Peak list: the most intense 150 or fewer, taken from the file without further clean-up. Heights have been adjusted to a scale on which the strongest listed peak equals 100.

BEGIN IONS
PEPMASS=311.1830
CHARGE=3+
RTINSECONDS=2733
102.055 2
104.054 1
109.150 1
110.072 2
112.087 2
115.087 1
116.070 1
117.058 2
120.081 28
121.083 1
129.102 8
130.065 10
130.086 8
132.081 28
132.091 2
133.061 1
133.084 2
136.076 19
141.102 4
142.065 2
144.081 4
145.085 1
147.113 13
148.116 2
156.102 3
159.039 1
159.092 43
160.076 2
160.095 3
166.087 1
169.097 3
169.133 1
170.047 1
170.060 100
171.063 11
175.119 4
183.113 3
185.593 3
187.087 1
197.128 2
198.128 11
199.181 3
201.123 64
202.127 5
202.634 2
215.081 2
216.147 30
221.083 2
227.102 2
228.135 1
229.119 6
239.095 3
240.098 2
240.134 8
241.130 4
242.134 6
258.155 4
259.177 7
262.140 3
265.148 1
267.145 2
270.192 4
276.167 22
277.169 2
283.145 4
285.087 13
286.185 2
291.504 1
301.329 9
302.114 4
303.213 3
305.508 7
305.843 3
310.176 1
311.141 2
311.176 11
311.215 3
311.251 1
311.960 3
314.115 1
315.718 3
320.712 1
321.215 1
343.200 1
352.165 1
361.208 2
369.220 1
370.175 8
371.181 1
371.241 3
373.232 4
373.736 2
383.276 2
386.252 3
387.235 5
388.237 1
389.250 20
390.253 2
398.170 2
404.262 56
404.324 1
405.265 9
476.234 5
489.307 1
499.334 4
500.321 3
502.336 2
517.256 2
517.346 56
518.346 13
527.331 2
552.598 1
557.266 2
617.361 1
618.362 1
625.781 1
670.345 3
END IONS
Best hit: WDIITRK
Conf.: 99%
Molecular formula: C43H70N12O11; Precursor mass error: -1.6 ppm; Explained intensity: 33%; From protein: U5 small nuclear ribonucleoprotein 200 kDa helicase (Snrnp200, Q6P4T2); Position in protein: 593-599
Assigned peaks:
ion	m/z
imm(R-NH3)	112.087
y1-H2O	129.102
y1-NH3	130.086
y1	147.113
y1 isotope	148.116
imm(W)	159.092
imm(W) isotope	160.095
y3 2+	202.634
y4 2+	259.177
y2-NH3	286.185
b2	302.114
y2	303.213
precursor-NH3 3+	305.508
precursor-NH3 3+ isotope	305.843
y5 2+	315.718
int ITR	371.241
y6 2+	373.232
y6 2+ isotope	373.736
y3-H2O	386.252
y3-NH3	387.235
y3-NH3 isotope	388.237
y3	404.262
y3 isotope	405.265
y4-H2O	499.334
y4-NH3	500.321
y4	517.346
y4 isotope	518.346

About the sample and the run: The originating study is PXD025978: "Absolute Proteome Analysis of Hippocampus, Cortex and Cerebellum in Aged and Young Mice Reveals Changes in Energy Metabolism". The biological source of the sample is Mus musculus. Recorded for this sample: strain: C57BL/10J; extract: SDS lysate, MED FASP LysC and trypsin digest. Proteins were digested with trypsin. Fragment spectra were generated by HCD and measured on Q Exactive HF.